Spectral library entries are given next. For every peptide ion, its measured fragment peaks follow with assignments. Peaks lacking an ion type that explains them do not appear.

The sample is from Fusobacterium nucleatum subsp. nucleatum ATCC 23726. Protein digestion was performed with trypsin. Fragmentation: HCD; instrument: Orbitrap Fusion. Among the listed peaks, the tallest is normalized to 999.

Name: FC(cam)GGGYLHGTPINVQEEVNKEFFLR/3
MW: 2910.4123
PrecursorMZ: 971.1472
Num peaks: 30
175.119 288 y1
228.134 158 int IN
243.144 150 int NK
280.112 152 a2
296.133 178 int HGT
308.106 442 b2
325.188 357 int PIN
435.272 168 y3
582.334 636 y4
591.311 160 y9(2+)
687.822 232 b13(2+)
711.378 663 y5
839.474 382 y6
892.372 268 b8
931.487 345 y15(2+)
936.496 168 y7-17
953.514 999 y7
1010.520 221 y17(2+)
1050.451 645 b10
1079.051 324 y18(2+)
1181.631 557 y9
1260.586 209 b12
1310.670 930 y10
1374.612 319 b13
1421.719 301 y11-17
1438.728 710 y11
1473.703 206 b14
1537.797 220 y12
1651.849 251 y13
1861.962 211 y15
Match confidence: 0.99

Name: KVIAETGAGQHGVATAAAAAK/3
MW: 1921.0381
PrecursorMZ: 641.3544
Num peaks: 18
218.150 575 y2
228.171 354 b2
289.187 373 y3
360.224 338 y4
484.270 269 y11(2+)
575.312 273 b12(2+)
612.319 355 y14(2+)
674.380 366 y8
691.354 343 y16(2+)
746.886 294 y17-18(2+)
755.877 270 y17(2+)
781.903 399 b17(2+)
791.406 687 y18(2+)
830.477 897 y10
847.944 882 y19(2+)
848.445 999 y19(2+) 13C
955.530 270 b10
967.543 448 y11
Match confidence: 0.99

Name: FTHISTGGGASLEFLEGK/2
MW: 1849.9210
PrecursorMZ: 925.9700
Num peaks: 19
204.137 311 y2
315.172 192 y3-18
333.182 181 y3
368.179 339 b3-18
386.189 999 b3
446.266 180 y4
499.277 236 b4
568.295 65 b5-18
593.338 173 y5
722.378 99 y6
835.463 59 y7
905.446 109 y8-17
922.486 77 y8
929.459 83 b10
1016.505 64 b11
1164.574 121 y12
1258.611 115 b13
1265.634 84 y13
1352.692 284 y14
Match confidence: 0.99